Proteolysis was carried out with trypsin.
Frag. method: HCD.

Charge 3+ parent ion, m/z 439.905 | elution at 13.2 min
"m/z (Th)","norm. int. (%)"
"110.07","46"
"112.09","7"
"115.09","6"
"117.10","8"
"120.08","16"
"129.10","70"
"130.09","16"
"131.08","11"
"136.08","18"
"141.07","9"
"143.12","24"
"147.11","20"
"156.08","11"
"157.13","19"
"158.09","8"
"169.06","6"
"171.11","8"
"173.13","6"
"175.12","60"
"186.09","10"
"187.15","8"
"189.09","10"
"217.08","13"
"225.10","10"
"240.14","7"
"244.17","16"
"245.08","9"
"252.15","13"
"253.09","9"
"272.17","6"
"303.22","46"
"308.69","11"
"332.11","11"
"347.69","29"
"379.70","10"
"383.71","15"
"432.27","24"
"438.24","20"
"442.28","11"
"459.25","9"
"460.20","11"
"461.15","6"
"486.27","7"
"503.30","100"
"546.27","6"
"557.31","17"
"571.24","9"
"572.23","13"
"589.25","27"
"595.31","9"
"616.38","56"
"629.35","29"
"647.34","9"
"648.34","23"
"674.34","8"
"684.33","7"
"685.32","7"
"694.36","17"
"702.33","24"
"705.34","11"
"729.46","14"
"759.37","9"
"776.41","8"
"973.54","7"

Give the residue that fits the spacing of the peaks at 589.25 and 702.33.
Delta = 113.08; match: leucine or isoleucine (L/I) (residue mass 113.08).

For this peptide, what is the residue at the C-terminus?
Arginine [R].

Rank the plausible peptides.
{"KSEDELLAEKR": "secure"}

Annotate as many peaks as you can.
112.09 immonium R-NH3; 158.09 y1-NH3; 175.12 y1; 252.15 y4 2+; 303.22 y2; 308.69 y5 2+; 332.11 internal SED; 461.15 internal SEDE; 486.27 y4-NH3; 503.30 y4; 571.24 b5-H2O; 572.23 b5-NH3; 589.25 b5; 595.31 y10 2+; 616.38 y5; 674.34 a6; 684.33 b6-H2O; 702.33 b6; 729.46 y6; 973.54 y8

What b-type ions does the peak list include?
b5 and b6.